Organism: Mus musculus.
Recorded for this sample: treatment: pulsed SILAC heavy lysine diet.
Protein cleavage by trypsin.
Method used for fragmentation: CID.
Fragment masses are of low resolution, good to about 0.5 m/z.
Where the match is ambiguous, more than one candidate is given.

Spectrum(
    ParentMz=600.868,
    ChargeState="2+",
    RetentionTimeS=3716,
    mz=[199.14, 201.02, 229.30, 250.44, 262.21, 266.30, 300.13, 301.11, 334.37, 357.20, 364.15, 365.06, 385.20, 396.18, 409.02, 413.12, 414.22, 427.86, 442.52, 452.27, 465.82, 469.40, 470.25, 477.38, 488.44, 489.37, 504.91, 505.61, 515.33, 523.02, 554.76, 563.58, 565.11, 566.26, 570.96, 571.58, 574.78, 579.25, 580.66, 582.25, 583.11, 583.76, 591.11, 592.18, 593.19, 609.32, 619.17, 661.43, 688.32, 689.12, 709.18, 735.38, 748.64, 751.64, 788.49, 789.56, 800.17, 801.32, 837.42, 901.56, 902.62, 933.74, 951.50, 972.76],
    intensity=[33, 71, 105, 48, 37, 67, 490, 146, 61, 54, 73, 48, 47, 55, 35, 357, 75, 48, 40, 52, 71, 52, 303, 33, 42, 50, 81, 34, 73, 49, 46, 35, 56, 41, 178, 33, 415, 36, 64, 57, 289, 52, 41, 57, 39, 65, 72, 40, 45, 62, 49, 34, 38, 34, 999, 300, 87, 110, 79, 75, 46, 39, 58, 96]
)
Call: DLALPTLLNPK(+6.02)
Certainty: 98%
Modifications: a heavy SILAC label on K11
Chemical formula: C49[13C]6H95N13O16
Bonds covered: 6 of 10
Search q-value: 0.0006
Annotated peaks: 201.02 (a2); 229.30 (b2); 300.13 (b3); 364.15 (y3); 385.20 (a4); 413.12 (b4); 414.22 (b4 M+1); 477.38 (y4); 788.49 (y7); 789.56 (y7 M+1); 837.42 (b8); 901.56 (y8); 902.62 (y8 M+1); 951.50 (b9); 972.76 (y9)